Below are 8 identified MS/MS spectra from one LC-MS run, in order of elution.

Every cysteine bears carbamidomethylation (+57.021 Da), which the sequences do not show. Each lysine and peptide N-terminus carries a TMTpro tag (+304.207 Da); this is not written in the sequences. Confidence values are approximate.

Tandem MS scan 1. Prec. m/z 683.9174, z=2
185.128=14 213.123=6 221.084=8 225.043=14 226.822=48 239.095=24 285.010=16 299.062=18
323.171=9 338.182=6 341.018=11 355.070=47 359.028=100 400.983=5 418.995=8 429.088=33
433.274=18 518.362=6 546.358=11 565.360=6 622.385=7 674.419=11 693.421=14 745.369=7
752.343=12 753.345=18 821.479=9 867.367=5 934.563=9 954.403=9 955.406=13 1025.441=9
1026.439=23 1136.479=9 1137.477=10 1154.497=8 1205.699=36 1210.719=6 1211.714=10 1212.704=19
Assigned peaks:
| m/z | ion |
|---|---|
| 433.274 | b1 |
| 518.362 | a2 |
| 546.358 | b2 |
| 565.360 | y3 |
| 622.385 | y4 |
| 674.419 | b3 |
| 693.421 | y5 |
| 821.479 | y6 |
| 934.563 | y7 |
Proposed peptide: QIQAGGGK (highly likely, 90%)
Calculated mass: 1365.8225 Da
Share of listed intensity explained: 14%
Bonds covered: 5 of 7
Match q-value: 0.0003

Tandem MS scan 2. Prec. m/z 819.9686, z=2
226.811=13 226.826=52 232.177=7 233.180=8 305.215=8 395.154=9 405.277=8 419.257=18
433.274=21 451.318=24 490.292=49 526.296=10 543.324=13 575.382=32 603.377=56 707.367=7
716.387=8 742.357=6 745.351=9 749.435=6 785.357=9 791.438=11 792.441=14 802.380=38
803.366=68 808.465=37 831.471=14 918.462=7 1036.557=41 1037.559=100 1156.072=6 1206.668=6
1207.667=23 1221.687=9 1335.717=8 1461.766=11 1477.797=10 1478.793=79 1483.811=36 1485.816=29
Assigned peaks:
| m/z | ion |
|---|---|
| 305.215 | whole tag |
| 405.277 | a1 |
| 433.274 | b1 |
| 490.292 | b2 |
| 526.296 | y5-17 |
| 543.324 | y5 |
| 575.382 | a3 |
| 603.377 | b3 |
| 791.438 | y8-17 |
| 808.465 | y8 |
| 831.471 | b5 |
| 1036.557 | y10 |
| 1206.668 | y12 |
Proposed peptide: QGIPMPPAPGITR (highly likely, 90%)
Calculated mass: 1637.9248 Da
Share of listed intensity explained: 33%
Bonds covered: 5 of 12
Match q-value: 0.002

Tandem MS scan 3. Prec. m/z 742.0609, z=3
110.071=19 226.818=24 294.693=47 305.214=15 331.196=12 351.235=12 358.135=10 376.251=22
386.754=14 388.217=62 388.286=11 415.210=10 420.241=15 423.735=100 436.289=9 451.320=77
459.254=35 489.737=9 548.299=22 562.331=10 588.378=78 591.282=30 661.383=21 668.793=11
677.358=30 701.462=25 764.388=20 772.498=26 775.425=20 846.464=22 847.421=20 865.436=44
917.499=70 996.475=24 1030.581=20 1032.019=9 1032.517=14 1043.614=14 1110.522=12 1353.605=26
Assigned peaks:
| m/z | ion |
|---|---|
| 110.071 | immonium H |
| 294.693 | y2^2 |
| 305.214 | whole tag |
| 351.235 | y3^2 |
| 358.135 | int. NAGD |
| 376.251 | b1 |
| 386.754 | y4^2 |
| 436.289 | y5^2 |
| 451.320 | y1 |
| 562.331 | b2 |
| 588.378 | y2 |
| 677.358 | b3 |
| 701.462 | y3 |
| 764.388 | b4 |
| 772.498 | y4 |
| 847.421 | b5-18 |
| 865.436 | b5 |
| 996.475 | b6 |
| 1043.614 | y7 |
| 1110.522 | b7 |
| 1353.605 | b10 |
Proposed peptide: AWDSTMNAGDVALHK (almost certain, 99%)
Calculated mass: 2223.1603 Da
Share of listed intensity explained: 52%
Bonds covered: 13 of 14
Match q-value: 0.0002

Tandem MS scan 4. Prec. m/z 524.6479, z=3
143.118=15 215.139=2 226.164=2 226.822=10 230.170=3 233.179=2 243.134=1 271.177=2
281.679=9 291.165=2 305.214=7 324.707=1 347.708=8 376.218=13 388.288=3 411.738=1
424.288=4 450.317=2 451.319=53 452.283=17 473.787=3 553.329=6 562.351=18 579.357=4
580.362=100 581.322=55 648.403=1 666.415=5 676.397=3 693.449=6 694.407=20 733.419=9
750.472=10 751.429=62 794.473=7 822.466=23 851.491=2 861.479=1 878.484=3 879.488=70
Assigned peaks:
| m/z | ion |
|---|---|
| 215.139 | int. EL-28 |
| 226.164 | y1^2 |
| 243.134 | int. EL |
| 281.679 | y2-18^2 |
| 305.214 | whole tag |
| 424.288 | a1 |
| 451.319 | y1 |
| 452.283 | b1 |
| 553.329 | a2 |
| 562.351 | y2-18 |
| 580.362 | y2 |
| 581.322 | b2 |
| 666.415 | a3 |
| 676.397 | b3-18 |
| 693.449 | y3 |
| 694.407 | b3 |
| 733.419 | b4-18 |
| 750.472 | y4 |
| 751.429 | b4 |
| 794.473 | a5 |
| 822.466 | b5 |
| 851.491 | a6 |
| 861.479 | b6-18 |
| 879.488 | b6 |
Proposed peptide: FELGAGIEK (almost certain, 99%)
Calculated mass: 1570.9216 Da
Share of listed intensity explained: 87%
Bonds covered: 8 of 8
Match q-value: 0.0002

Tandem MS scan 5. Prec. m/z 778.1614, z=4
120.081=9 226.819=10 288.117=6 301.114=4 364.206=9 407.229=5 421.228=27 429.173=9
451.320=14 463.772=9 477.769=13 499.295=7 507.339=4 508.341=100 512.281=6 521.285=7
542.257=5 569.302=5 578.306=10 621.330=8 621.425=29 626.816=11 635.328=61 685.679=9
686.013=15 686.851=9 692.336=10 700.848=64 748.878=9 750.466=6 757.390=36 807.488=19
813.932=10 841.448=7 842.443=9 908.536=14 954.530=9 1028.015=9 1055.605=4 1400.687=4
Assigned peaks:
| m/z | ion |
|---|---|
| 120.081 | immonium F |
| 288.117 | int. TGE |
| 301.114 | int. ADN |
| 364.206 | b4^2 |
| 421.228 | b5^2 |
| 451.320 | y1 |
| 477.769 | b6^2 |
| 499.295 | b2 |
| 508.341 | y2 |
| 512.281 | b7-18^2 |
| 521.285 | b7^2 |
| 569.302 | b8-18^2 |
| 578.306 | b8^2 |
| 621.425 | y3 |
| 626.816 | b9-17^2 |
| 635.328 | b9^2 |
| 692.336 | b10-17^2 |
| 700.848 | b10^2 |
| 748.878 | b11-17^2 |
| 750.466 | y4 |
| 757.390 | b11^2 |
| 807.488 | y5 |
| 813.932 | b12^2 |
| 841.448 | b5 |
| 842.443 | b13^2 |
| 908.536 | y6 |
| 954.530 | b6 |
| 1028.015 | b17^2 |
| 1055.605 | y7 |
| 1400.687 | b10 |
Proposed peptide: GHLDNISNNMLLGADNAFTGEIGK (almost certain, 99%)
Calculated mass: 3108.6159 Da
Share of listed intensity explained: 86%
Bonds covered: 18 of 23
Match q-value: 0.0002

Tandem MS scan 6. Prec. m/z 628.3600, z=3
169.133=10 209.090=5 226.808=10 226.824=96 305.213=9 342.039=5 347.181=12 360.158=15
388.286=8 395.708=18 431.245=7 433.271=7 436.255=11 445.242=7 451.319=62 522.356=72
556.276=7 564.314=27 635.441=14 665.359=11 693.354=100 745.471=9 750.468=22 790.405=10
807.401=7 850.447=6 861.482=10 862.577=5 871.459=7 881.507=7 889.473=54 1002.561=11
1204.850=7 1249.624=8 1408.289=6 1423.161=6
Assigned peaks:
| m/z | ion |
|---|---|
| 305.213 | whole tag |
| 360.158 | int. LMD |
| 436.255 | b1 |
| 451.319 | y1 |
| 522.356 | y2 |
| 556.276 | int. PVLMD |
| 564.314 | b2 |
| 635.441 | y3 |
| 665.359 | a3 |
| 693.354 | b3 |
| 750.468 | y4 |
| 790.405 | b4 |
| 861.482 | a5 |
| 871.459 | b5-18 |
| 881.507 | y5 |
| 889.473 | b5 |
| 1002.561 | b6 |
Proposed peptide: MQEPVLMDLAK (almost certain, 99%)
Calculated mass: 1882.0553 Da
Share of listed intensity explained: 65%
Bonds covered: 10 of 10
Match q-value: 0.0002

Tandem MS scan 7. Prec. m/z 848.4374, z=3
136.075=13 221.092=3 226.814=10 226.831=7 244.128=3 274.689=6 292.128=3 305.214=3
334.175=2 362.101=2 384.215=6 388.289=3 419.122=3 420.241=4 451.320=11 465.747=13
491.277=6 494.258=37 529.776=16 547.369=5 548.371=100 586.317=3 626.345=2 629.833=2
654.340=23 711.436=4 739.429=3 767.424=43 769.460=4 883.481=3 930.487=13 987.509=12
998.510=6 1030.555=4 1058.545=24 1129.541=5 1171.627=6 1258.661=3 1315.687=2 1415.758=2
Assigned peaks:
| m/z | ion |
|---|---|
| 136.075 | immonium Y |
| 221.092 | int. YG |
| 244.128 | int. SGV |
| 274.689 | y2^2 |
| 292.128 | int. YGA |
| 305.214 | whole tag |
| 334.175 | int. LYG |
| 362.101 | int. MDD |
| 419.122 | int. MDDG |
| 420.241 | b1 |
| 451.320 | y1 |
| 491.277 | b2 |
| 548.371 | y2 |
| 626.345 | a3 |
| 654.340 | b3 |
| 711.436 | y3 |
| 739.429 | a4 |
| 767.424 | b4 |
| 883.481 | y5 |
| 930.487 | b5 |
| 987.509 | b6 |
| 998.510 | y6 |
| 1030.555 | a7 |
| 1058.545 | b7 |
| 1129.541 | y7 |
| 1171.627 | b8 |
| 1258.661 | b9 |
| 1315.687 | b10 |
Proposed peptide: DAYLYGALSGVMDDGYPK (almost certain, 99%)
Calculated mass: 2542.2911 Da
Share of listed intensity explained: 74%
Bonds covered: 16 of 17
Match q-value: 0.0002

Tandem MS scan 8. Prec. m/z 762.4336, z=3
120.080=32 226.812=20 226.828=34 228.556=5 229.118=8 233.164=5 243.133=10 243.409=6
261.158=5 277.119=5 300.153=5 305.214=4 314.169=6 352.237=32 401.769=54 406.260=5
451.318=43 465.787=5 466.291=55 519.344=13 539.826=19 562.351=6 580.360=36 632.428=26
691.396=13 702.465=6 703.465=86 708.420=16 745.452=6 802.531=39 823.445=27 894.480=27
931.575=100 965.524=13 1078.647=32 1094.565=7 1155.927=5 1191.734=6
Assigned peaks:
| m/z | ion |
|---|---|
| 120.080 | immonium F |
| 229.118 | int. VE |
| 233.164 | int. FL-28 |
| 243.133 | int. LE |
| 261.158 | int. FL |
| 277.119 | int. EF |
| 300.153 | int. AVE |
| 305.214 | whole tag |
| 314.169 | int. LEA |
| 406.260 | b1 |
| 451.318 | y1 |
| 519.344 | b2 |
| 562.351 | y2-18 |
| 580.360 | y2 |
| 632.428 | b3 |
| 691.396 | y3-17 |
| 703.465 | b4 |
| 708.420 | y3 |
| 802.531 | b5 |
| 823.445 | y4 |
| 894.480 | y5 |
| 931.575 | b6 |
| 965.524 | y6 |
| 1078.647 | b7 |
| 1094.565 | y7 |
| 1191.734 | b8 |
Proposed peptide: TILAVEFLEAADQEK (almost certain, 99%)
Calculated mass: 2284.2812 Da
Share of listed intensity explained: 70%
Bonds covered: 14 of 14
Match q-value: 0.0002

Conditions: In terms of species, the sample is from Bdellovibrio bacteriovorus HD100. Sample details: strain: HD100 and K-12 MG1655; material: cell pellet; genotype: wild type; medium: Ca/HEPES buffer. The digest was prepared with trypsin. Instrument for these spectra: Orbitrap Fusion Lumos.